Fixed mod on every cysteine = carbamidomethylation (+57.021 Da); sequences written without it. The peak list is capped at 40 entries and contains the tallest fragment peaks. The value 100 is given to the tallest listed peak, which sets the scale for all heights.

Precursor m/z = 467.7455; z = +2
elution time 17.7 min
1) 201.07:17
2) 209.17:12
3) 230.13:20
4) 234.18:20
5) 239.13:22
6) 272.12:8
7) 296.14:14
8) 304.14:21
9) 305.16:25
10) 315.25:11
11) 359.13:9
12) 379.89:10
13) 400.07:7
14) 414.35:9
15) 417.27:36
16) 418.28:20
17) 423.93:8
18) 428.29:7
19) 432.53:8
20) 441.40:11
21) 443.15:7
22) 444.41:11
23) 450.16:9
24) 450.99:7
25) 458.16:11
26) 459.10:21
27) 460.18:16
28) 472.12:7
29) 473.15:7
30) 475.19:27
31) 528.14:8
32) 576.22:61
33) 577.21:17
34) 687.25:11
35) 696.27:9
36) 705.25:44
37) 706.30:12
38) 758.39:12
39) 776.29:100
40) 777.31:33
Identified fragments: 776.29 y8, 576.22 y6, 705.25 y7, 777.31 y8 M+1, 475.19 y5, 305.16 y3, 230.13 b3, 234.18 y2, 577.21 y6 M+1, 758.39 y8-H2O, 706.30 y7 M+1, 359.13 b4, 400.07 y4-H2O, 443.15 b5-NH3
Match: SAAETGLASK
Match confidence: 0.99
Other possibilities: nothing close
Modifications: none | Molecular formula: C38H67N11O16 | Monoisotopic mass: 933.4767 Da | Precursor error: -0.3 ppm | Matched intensity: 54% | Protein match: ESX secretion system protein YueB (yueB, O32101) | Residues: 91-100 | Order not shown by the fragments: S1-A2, G6-L7, S9-K10

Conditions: Sample source (organism): Bacillus subtilis subsp. subtilis NCIB 3610 = ATCC 6051 = DSM 10. Recorded for this sample: strain: NCIB 3610; material: pellicle biofilm cells; time: 32 h. Protease used: trypsin. Peptides were fragmented with HCD. Fragments were measured at unit resolution, so match them within 0.5 m/z.